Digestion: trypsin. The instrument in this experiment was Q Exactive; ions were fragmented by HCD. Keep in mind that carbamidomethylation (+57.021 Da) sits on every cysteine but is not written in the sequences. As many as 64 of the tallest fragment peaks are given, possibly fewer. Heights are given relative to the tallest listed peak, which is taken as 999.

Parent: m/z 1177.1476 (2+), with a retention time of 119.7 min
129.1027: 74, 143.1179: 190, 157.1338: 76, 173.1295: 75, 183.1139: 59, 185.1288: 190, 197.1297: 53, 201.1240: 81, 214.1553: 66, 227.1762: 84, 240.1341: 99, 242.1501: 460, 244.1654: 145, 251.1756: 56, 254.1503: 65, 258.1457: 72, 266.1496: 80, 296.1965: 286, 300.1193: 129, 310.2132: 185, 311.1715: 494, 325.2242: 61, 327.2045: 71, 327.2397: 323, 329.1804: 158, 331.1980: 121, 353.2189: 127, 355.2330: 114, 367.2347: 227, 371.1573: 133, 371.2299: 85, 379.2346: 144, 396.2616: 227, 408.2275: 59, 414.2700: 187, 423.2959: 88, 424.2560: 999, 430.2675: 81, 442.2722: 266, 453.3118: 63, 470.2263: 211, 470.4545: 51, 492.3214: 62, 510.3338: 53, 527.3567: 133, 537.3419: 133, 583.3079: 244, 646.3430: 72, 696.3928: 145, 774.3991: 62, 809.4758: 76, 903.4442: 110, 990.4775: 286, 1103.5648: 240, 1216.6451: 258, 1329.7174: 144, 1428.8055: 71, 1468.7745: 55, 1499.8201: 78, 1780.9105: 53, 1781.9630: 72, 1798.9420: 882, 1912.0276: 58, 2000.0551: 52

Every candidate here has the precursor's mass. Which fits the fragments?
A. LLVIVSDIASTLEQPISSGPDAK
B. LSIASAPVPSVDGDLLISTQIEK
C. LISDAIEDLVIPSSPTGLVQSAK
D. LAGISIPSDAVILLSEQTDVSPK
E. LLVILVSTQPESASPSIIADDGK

(D)
In terms of matched b and y ions, the counts are 2 for A, 1 for B, 1 for C, 18 for D and 1 for E.

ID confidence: 0.99
Fragment matches: 129.10 = y1-H2O, 157.13 = a2, 173.13 = internal IS-CO, 183.11 = internal IS-H2O, 185.13 = b2, 201.12 = internal IS, 214.16 = a3, 227.18 = internal IL, 240.13 = internal GIS-H2O, 242.15 = b3, 244.17 = y2, 258.15 = internal GIS, 300.12 = internal PSD, 327.24 = a4, 329.18 = internal AGIS, 331.20 = y3, 355.23 = b4, 371.16 = internal PSDA, 371.23 = internal GISI, 414.27 = a5, 424.26 = b5-H2O, 430.27 = y4, 442.27 = b5, 470.23 = internal PSDAV, 537.34 = b6-H2O, 583.31 = internal PSDAVI, 646.34 = y6, 774.40 = y7, 903.44 = y8, 990.48 = y9, 1103.56 = y10, 1216.65 = y11, 1329.72 = y12, 1428.81 = y13, 1499.82 = y14, 1798.94 = y17, 1912.03 = y18